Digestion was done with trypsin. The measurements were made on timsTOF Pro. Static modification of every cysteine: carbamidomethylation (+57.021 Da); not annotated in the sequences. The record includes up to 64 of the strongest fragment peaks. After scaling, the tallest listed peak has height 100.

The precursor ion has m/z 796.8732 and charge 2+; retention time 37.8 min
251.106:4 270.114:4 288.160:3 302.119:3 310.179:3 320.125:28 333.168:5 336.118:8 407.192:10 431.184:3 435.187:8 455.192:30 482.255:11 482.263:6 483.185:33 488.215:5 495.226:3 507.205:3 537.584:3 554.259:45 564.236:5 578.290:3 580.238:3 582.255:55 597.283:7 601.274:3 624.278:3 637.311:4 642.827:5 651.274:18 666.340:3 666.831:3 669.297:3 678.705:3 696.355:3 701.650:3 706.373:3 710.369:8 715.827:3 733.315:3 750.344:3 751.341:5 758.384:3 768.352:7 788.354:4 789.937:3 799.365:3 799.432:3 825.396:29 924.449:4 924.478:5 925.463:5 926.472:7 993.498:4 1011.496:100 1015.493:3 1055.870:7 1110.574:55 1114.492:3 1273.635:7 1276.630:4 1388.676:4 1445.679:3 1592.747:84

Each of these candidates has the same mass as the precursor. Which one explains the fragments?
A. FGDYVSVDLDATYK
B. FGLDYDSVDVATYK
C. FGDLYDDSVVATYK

Answer: A
Ion matches (b and y): 17 for A, 5 for B and 7 for C.

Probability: 99%
Fragment matches: [(302.119, "b3-H2O"), (310.179, "y2"), (320.125, "b3"), (336.118, "int GDY"), (435.187, "int GDYV"), (455.192, "a4"), (482.263, "y4"), (483.185, "b4"), (554.259, "a5"), (564.236, "b5-H2O"), (582.255, "b5"), (597.283, "y5"), (637.311, "y11++"), (651.274, "b6-H2O"), (669.297, "b6"), (710.369, "y6"), (750.344, "b7-H2O"), (768.352, "b7"), (788.354, "p-NH3++"), (825.396, "y7"), (924.478, "y8"), (993.498, "y9-H2O"), (1011.496, "y9"), (1110.574, "y10"), (1273.635, "y11"), (1388.676, "y12"), (1445.679, "y13"), (1592.747, "p")]